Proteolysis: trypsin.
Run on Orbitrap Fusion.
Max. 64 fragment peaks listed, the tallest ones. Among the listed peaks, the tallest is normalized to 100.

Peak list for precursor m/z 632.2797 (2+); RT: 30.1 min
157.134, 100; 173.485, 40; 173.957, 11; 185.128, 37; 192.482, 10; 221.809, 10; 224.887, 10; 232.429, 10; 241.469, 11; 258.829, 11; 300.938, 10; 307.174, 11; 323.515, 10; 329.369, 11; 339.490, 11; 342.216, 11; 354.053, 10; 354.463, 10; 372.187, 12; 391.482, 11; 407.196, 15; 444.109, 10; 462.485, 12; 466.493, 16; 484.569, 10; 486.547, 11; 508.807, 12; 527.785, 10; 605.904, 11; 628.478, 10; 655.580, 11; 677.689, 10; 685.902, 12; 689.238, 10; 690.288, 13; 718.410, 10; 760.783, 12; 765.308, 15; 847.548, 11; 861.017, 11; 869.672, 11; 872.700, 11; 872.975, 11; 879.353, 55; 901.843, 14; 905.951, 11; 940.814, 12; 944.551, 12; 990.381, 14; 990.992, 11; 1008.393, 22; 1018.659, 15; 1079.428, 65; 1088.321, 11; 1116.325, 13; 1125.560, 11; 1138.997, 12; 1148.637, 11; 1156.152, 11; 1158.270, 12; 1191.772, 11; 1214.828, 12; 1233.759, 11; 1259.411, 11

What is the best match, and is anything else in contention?
* ALAENENDMEK - 0.99

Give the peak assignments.
y3 = 407.20 | y6 = 765.31 | y7 = 879.35 | y8 = 1008.39 | y9 = 1079.43 | b2 = 185.13 | y8-H2O = 990.38 | a2 = 157.13

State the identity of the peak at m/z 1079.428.
Peak at m/z 1079.428, assigned y9: the last 9 residues (AENENDMEK), charge 1+.